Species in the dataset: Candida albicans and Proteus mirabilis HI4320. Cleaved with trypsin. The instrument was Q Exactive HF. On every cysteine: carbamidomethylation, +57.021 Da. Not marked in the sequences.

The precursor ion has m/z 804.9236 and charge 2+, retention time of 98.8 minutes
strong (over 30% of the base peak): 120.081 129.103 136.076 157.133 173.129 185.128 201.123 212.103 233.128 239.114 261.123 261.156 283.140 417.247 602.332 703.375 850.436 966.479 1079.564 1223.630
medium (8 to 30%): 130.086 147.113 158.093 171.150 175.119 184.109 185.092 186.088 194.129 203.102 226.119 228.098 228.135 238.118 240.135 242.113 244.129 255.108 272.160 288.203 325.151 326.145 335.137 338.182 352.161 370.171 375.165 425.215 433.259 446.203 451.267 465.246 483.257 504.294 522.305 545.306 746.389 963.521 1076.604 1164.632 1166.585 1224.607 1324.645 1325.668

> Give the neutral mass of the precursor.
Neutral mass: 1607.833 Da; formula: (m/z − 1.00728) × 2.

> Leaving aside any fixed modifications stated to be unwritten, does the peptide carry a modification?
No reportable modification.

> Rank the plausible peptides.
YPNASLIFTGGAGVNK (confident, 99%)

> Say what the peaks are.
imm. F = 120.081, y1-H2O = 129.103, y1-NH3 = 130.086, imm. Y = 136.076, y1 = 147.113, internal GGA = 186.088, internal AGV = 228.135, a2 = 233.128, y2-NH3 = 244.129, b2 = 261.123, y2 = 261.156, internal ASL = 272.160, internal PNA = 283.140, internal PNAS = 370.171, b3 = 375.165, y4 = 417.247, b4 = 446.203, internal PNASL = 483.257, y6 = 545.306, y7 = 602.332, y8 = 703.375, y9 = 850.436, y10 = 963.521, y11 = 1076.604

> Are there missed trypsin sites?
None present.

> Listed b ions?
b2, b3 and b4.